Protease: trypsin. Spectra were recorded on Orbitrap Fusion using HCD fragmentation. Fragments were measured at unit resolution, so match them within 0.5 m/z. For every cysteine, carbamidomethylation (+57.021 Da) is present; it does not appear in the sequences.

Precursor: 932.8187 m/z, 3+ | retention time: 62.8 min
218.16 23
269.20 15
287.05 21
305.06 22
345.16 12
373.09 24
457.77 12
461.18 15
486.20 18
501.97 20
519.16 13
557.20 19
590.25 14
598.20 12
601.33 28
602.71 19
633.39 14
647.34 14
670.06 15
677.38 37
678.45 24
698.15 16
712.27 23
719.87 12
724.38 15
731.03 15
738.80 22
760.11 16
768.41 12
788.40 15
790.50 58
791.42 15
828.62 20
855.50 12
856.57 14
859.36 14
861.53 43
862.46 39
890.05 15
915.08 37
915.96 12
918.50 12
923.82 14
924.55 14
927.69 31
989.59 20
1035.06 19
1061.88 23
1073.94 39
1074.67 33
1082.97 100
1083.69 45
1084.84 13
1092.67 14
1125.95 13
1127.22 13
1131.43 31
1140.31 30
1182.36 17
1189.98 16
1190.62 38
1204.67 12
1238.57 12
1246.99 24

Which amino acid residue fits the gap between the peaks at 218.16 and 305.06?
The observed gap, 86.90, agrees with the residue mass of serine (S), 87.03.

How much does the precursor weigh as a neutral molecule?
2795.434 Da. Working: subtract the proton mass 1.00728 from the m/z, then multiply by 3.

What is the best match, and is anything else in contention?
CGSLTNPGIRPVGIAVNTQALSESQAR (confidence 0.99)

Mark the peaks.
461.18	y4
590.25	y5
677.38	y6
790.50	y7
861.53	y8
989.59	y9
1204.67	y11
1082.97	y21^2
1190.62	y23^2
1246.99	y24^2
218.16	b2
305.06	b3
633.39	b6
791.42	y7 13C

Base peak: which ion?
At m/z 1082.97 the ion is y21^2, which denotes the last 21 residues (PGIRPVGIAVNTQALSESQAR), charge 2+.

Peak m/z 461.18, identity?
The signal at m/z 461.18 is annotated y4: the last 4 residues (SQAR), charge 1+.

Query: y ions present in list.
y4, y5, y6, y7, y8, y9, y11, y21, y23 and y24.